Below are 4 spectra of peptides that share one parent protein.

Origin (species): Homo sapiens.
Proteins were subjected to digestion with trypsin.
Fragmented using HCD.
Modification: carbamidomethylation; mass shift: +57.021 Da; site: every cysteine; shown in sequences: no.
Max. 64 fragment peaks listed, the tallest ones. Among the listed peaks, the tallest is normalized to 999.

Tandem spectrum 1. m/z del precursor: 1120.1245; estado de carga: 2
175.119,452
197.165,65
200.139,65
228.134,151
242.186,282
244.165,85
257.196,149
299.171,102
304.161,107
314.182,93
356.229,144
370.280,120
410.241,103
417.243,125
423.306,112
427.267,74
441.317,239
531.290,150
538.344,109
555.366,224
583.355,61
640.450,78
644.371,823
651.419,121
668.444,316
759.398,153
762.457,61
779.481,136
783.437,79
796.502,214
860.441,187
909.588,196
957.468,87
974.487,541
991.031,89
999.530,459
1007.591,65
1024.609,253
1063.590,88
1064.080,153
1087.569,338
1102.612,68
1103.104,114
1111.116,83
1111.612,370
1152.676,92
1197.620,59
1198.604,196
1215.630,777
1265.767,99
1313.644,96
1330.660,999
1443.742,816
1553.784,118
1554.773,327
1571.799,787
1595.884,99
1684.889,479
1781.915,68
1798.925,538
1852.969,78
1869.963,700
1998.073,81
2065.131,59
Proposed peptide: LKKANLQIDQINTDLNLER
Conf.: 0.99
What each peak is:
175.119,452 <y1>
197.165,65 <unknown>
200.139,65 <KA internal>
228.134,151 <NL internal>
242.186,282 <b2>
244.165,85 <unknown>
257.196,149 <KK internal>
299.171,102 <ANL internal>
304.161,107 <y2>
314.182,93 <KAN internal>
356.229,144 <unknown>
370.280,120 <b3>
410.241,103 <unknown>
417.243,125 <y3>
423.306,112 <b4-H2O>
427.267,74 <KANL internal>
441.317,239 <b4>
531.290,150 <y4>
538.344,109 <unknown>
555.366,224 <b5>
583.355,61 <unknown>
640.450,78 <a6>
644.371,823 <y5>
651.419,121 <b6-NH3>
668.444,316 <b6>
759.398,153 <y6>
762.457,61 <unknown>
779.481,136 <b7-NH3>
783.437,79 <unknown>
796.502,214 <b7>
860.441,187 <y7>
909.588,196 <b8>
957.468,87 <y8-NH3>
974.487,541 <y8>
991.031,89 <y17-NH3 2+>
999.530,459 <y17 2+>
1007.591,65 <b9-NH3>
1024.609,253 <b9>
1063.590,88 <y18 2+>
1064.080,153 <unknown>
1087.569,338 <y9>
1102.612,68 <unknown>
1103.104,114 <unknown>
1111.116,83 <prec-H2O 2+>
1111.612,370 <prec-NH3 2+>
1152.676,92 <b10>
1197.620,59 <y10-H2O>
1198.604,196 <y10-NH3>
1215.630,777 <y10>
1265.767,99 <b11>
1313.644,96 <y11-NH3>
1330.660,999 <y11>
1443.742,816 <y12>
1553.784,118 <y13-H2O>
1554.773,327 <y13-NH3>
1571.799,787 <y13>
1595.884,99 <b14>
1684.889,479 <y14>
1781.915,68 <y15-NH3>
1798.925,538 <y15>
1852.969,78 <unknown>
1869.963,700 <y16>
1998.073,81 <y17>
2065.131,59 <b18>

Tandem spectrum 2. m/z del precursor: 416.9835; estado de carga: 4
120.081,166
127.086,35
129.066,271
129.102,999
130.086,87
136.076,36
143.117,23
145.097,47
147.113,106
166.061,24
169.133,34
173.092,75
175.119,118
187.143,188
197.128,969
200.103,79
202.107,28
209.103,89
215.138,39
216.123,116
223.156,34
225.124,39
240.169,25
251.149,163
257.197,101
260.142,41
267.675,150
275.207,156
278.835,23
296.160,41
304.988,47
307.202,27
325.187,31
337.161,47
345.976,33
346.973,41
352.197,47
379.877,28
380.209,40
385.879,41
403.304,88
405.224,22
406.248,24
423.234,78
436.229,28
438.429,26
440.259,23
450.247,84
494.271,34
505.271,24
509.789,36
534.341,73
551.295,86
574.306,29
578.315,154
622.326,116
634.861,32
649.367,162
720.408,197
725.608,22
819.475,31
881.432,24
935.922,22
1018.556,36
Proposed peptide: (pyro)-QIATLHAQVADMKKK
Conf.: 0.99
What each peak is:
120.081,166 <unknown>
127.086,35 <unknown>
129.066,271 <unknown>
129.102,999 <y1-H2O>
130.086,87 <y1-NH3>
136.076,36 <unknown>
143.117,23 <unknown>
145.097,47 <AT-CO internal>
147.113,106 <y1>
166.061,24 <unknown>
169.133,34 <unknown>
173.092,75 <AT internal>
175.119,118 <unknown>
187.143,188 <TL-CO internal>
197.128,969 <a2>
200.103,79 <AQ internal>
202.107,28 <unknown>
209.103,89 <HA internal>
215.138,39 <TL internal>
216.123,116 <unknown>
223.156,34 <LH-CO internal>
225.124,39 <b2>
240.169,25 <unknown>
251.149,163 <LH internal>
257.197,101 <y2-H2O>
260.142,41 <MK internal>
267.675,150 <y4 2+>
275.207,156 <y2>
278.835,23 <unknown>
296.160,41 <b3>
304.988,47 <unknown>
307.202,27 <unknown>
325.187,31 <y5 2+>
337.161,47 <HAQ internal>
345.976,33 <unknown>
346.973,41 <unknown>
352.197,47 <y6-NH3 2+>
379.877,28 <unknown>
380.209,40 <unknown>
385.879,41 <y10 3+>
403.304,88 <y3>
405.224,22 <unknown>
406.248,24 <unknown>
423.234,78 <ATLH internal>
436.229,28 <HAQV internal>
438.429,26 <unknown>
440.259,23 <unknown>
450.247,84 <LHAQ internal>
494.271,34 <unknown>
505.271,24 <unknown>
509.789,36 <y9 2+>
534.341,73 <y4>
551.295,86 <unknown>
574.306,29 <unknown>
578.315,154 <y10 2+>
622.326,116 <unknown>
634.861,32 <y11 2+>
649.367,162 <y5>
720.408,197 <y6>
725.608,22 <unknown>
819.475,31 <y7>
881.432,24 <unknown>
935.922,22 <unknown>
1018.556,36 <unknown>

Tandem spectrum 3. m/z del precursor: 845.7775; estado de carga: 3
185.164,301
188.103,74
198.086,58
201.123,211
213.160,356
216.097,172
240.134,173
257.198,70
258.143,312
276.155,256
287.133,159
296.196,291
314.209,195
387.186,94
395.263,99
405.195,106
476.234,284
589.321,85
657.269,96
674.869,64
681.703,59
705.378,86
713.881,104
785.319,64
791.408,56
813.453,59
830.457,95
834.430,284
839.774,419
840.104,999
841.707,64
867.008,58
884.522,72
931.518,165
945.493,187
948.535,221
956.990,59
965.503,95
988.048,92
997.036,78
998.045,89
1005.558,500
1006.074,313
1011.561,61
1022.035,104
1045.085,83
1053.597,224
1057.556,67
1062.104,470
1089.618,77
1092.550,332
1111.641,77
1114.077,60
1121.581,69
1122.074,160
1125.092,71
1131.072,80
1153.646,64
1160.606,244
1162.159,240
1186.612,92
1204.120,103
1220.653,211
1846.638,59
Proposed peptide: QSACNLEKKQKKFDQLLAEEK
Conf.: 0.99
What each peak is:
185.164,301 <unknown>
188.103,74 <a2>
198.086,58 <b2-H2O>
201.123,211 <unknown>
213.160,356 <unknown>
216.097,172 <b2>
240.134,173 <unknown>
257.198,70 <KK internal>
258.143,312 <y2-H2O>
276.155,256 <y2>
287.133,159 <b3>
296.196,291 <unknown>
314.209,195 <unknown>
387.186,94 <y3-H2O>
395.263,99 <unknown>
405.195,106 <y3>
476.234,284 <y4>
589.321,85 <y5>
657.269,96 <b6-NH3>
674.869,64 <y11 2+>
681.703,59 <unknown>
705.378,86 <unknown>
713.881,104 <b12-NH3 2+>
785.319,64 <b7-H2O>
791.408,56 <unknown>
813.453,59 <unknown>
830.457,95 <y7>
834.430,284 <unknown>
839.774,419 <prec-H2O 3+>
840.104,999 <prec-NH3 3+>
841.707,64 <unknown>
867.008,58 <y14 2+>
884.522,72 <unknown>
931.518,165 <y15 2+>
945.493,187 <y8>
948.535,221 <unknown>
956.990,59 <unknown>
965.503,95 <b16-NH3 2+>
988.048,92 <y16 2+>
997.036,78 <unknown>
998.045,89 <unknown>
1005.558,500 <unknown>
1006.074,313 <unknown>
1011.561,61 <unknown>
1022.035,104 <b17-NH3 2+>
1045.085,83 <y17 2+>
1053.597,224 <unknown>
1057.556,67 <b18-NH3 2+>
1062.104,470 <unknown>
1089.618,77 <unknown>
1092.550,332 <y9>
1111.641,77 <unknown>
1114.077,60 <unknown>
1121.581,69 <b19-H2O 2+>
1122.074,160 <b19-NH3 2+>
1125.092,71 <y18 2+>
1131.072,80 <unknown>
1153.646,64 <unknown>
1160.606,244 <y19 2+>
1162.159,240 <unknown>
1186.612,92 <b20-NH3 2+>
1204.120,103 <y20 2+>
1220.653,211 <y10>
1846.638,59 <unknown>

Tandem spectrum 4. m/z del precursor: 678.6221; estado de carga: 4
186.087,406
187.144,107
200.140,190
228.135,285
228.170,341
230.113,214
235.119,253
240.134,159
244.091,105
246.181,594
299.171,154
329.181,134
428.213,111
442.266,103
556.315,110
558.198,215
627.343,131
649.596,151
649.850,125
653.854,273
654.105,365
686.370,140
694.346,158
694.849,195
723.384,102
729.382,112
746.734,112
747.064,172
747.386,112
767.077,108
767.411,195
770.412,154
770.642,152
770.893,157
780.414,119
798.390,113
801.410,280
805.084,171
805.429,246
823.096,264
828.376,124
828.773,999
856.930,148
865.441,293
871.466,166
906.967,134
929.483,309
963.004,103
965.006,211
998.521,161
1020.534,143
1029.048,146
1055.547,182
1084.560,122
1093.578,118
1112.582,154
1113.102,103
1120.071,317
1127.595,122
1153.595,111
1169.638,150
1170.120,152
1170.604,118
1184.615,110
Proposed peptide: VKANLEKAKQTLENERGELANEVK
Conf.: 0.99
What each peak is:
186.087,406 <unknown>
187.144,107 <unknown>
200.140,190 <unknown>
228.135,285 <unknown>
228.170,341 <b2>
230.113,214 <unknown>
235.119,253 <unknown>
240.134,159 <unknown>
244.091,105 <unknown>
246.181,594 <y2>
299.171,154 <ANL internal>
329.181,134 <EKA internal>
428.213,111 <ANLE internal>
442.266,103 <b12 3+>
556.315,110 <unknown>
558.198,215 <unknown>
627.343,131 <unknown>
649.596,151 <unknown>
649.850,125 <unknown>
653.854,273 <y23 4+>
654.105,365 <y23 4+ M+1>
686.370,140 <y18 3+>
694.346,158 <y12 2+>
694.849,195 <y12 2+ M+1>
723.384,102 <unknown>
729.382,112 <y19 3+>
746.734,112 <unknown>
747.064,172 <unknown>
747.386,112 <unknown>
767.077,108 <y20 3+>
767.411,195 <y20 3+ M+1>
770.412,154 <unknown>
770.642,152 <unknown>
770.893,157 <unknown>
780.414,119 <unknown>
798.390,113 <unknown>
801.410,280 <y14 2+>
805.084,171 <y21 3+>
805.429,246 <unknown>
823.096,264 <unknown>
828.376,124 <unknown>
828.773,999 <y22 3+>
856.930,148 <y15-NH3 2+>
865.441,293 <y15 2+>
871.466,166 <y23 3+>
906.967,134 <unknown>
929.483,309 <y16 2+>
963.004,103 <unknown>
965.006,211 <y17 2+>
998.521,161 <y9-NH3>
1020.534,143 <y18-NH3 2+>
1029.048,146 <y18 2+>
1055.547,182 <unknown>
1084.560,122 <y19-H2O 2+>
1093.578,118 <y19 2+>
1112.582,154 <unknown>
1113.102,103 <unknown>
1120.071,317 <unknown>
1127.595,122 <unknown>
1153.595,111 <unknown>
1169.638,150 <unknown>
1170.120,152 <unknown>
1170.604,118 <unknown>
1184.615,110 <unknown>

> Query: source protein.
Myosin-9 (MYH9, P35579).